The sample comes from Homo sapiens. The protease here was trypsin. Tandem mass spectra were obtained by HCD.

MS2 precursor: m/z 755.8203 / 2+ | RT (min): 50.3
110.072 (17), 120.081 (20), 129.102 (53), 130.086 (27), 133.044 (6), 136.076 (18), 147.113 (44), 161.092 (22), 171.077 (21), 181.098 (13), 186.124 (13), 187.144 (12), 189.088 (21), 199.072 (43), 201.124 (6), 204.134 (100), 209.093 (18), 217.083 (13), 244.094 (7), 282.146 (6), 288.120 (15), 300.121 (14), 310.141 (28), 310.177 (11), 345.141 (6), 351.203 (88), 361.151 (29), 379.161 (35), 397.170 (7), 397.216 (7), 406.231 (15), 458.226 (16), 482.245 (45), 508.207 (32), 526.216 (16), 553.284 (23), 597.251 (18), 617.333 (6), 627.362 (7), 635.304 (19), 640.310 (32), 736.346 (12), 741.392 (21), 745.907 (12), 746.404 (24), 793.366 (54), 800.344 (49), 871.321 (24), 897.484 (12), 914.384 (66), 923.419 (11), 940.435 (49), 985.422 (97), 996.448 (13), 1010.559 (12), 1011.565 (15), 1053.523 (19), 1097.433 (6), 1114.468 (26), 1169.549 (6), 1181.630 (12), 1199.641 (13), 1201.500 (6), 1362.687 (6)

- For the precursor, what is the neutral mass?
  The expression (m/z − 1.00728) × 2 evaluates to 1509.626 Da.

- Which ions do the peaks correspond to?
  [(147.113, "y1"), (204.134, "y2"), (351.203, "y3"), (482.245, "y4"), (553.284, "y5"), (640.310, "y6"), (800.344, "y7"), (914.384, "y8"), (985.422, "y9"), (1114.468, "y10"), (1201.500, "y11"), (209.093, "b2"), (310.141, "b3"), (397.170, "b4"), (526.216, "b5"), (597.251, "b6"), (871.321, "b8"), (129.102, "y1-H2O"), (130.086, "y1-NH3"), (186.124, "y2-H2O"), (1097.433, "y10-NH3"), (379.161, "b4-H2O"), (508.207, "b5-H2O"), (181.098, "a2"), (282.146, "a3"), (161.092, "internal-TS-CO"), (171.077, "internal-TS-H2O"), (189.088, "internal-TS"), (199.072, "internal-SE-H2O"), (217.083, "internal-SE"), (288.120, "internal-SEA"), (120.081, "Imm-F"), (133.044, "Imm-C(cam)")]

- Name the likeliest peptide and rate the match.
  1. [Gln->pyro-Glu]-QPTSEANC[Carbamidomethyl]SAMFGK, probability 99%

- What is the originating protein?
  Sister chromatid cohesion protein PDS5 homolog A (PDS5A, Q29RF7), residues 525 to 538.

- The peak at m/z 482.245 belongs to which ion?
  The m/z 482.245 peak is y4, meaning the last 4 residues (MFGK), charge 1+.

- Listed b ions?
  b2, b3, b4, b5, b6 and b8.